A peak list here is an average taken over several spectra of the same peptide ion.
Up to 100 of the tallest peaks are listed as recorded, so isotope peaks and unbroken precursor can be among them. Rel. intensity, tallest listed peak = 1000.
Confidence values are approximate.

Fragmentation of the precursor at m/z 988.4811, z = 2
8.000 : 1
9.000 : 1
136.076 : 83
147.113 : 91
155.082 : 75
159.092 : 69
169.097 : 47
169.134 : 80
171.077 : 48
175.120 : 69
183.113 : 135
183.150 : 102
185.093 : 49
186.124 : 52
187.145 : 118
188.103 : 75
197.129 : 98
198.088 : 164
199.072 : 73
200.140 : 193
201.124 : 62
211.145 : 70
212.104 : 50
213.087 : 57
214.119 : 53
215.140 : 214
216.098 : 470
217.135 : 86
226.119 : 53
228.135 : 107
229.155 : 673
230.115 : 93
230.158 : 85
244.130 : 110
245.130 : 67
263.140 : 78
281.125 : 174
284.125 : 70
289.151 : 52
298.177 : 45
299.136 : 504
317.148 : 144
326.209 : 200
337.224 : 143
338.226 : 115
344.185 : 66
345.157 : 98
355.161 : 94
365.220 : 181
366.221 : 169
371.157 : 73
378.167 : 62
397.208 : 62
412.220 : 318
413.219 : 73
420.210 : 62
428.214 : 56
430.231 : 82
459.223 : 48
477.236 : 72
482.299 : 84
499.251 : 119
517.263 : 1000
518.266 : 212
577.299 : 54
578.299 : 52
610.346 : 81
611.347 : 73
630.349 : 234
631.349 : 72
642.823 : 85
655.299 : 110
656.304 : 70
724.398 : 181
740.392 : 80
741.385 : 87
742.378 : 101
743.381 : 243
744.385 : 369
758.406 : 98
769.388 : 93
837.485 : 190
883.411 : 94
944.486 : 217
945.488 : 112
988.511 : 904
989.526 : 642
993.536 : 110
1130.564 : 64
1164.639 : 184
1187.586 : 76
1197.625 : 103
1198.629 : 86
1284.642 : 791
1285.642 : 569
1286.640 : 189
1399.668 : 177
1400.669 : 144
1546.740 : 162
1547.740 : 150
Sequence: NTTLFDPGWWQLPGSEK, probability 0.99
PTMs: none
Calculated monoisotopic mass: 1974.9476 Da
Intensity explained: 52%
Source protein: Peptidoglycan D,D-transpeptidase MrdA (mrdA, P0AD65)
Species: Escherichia coli
Order not shown by the fragments: N1-T2, G14-E16
Fragment matches: y1+ 147.113, internal-PG 155.082, W immonium 159.092, internal-LP-CO 183.150, internal-DP-CO 185.093, internal-TL-CO 187.145, a2+ 188.103, internal-TL-H2O 197.129, b2-H2O+ 198.088, b2-NH3+ 199.072, internal-LP 211.145, internal-DP 213.087, internal-TL 215.140, b2+ 216.098, a3+ 289.151, b3-H2O+ 299.136, b3+ 317.148, internal-PGSE 371.157, b4-H2O+ 412.220, b4-H2O+ isotope 413.219, y4+ 420.210, b4+ 430.231, internal-TLFD 477.236, y5-H2O+ 499.251, y5+ 517.263, y5+ isotope 518.266, b5+ 577.299, y6+ 630.349, y6+ isotope 631.349, y11++ 642.823, internal-PGWWQ 655.299, internal-PGWWQ isotope 656.304, y7-H2O+ 740.392, y7-NH3+ 741.385, y7+ 758.406, y8+ 944.486, y8+ isotope 945.488, y9+ 1130.564, y10+ 1187.586, y11+ 1284.642, y11+ isotope 1285.642, y11+ 2nd isotope 1286.640, y12+ 1399.668, y12+ isotope 1400.669, y13+ 1546.740, y13+ isotope 1547.740

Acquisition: This sample is of Escherichia coli origin. Spectra were acquired by HCD fragmentation.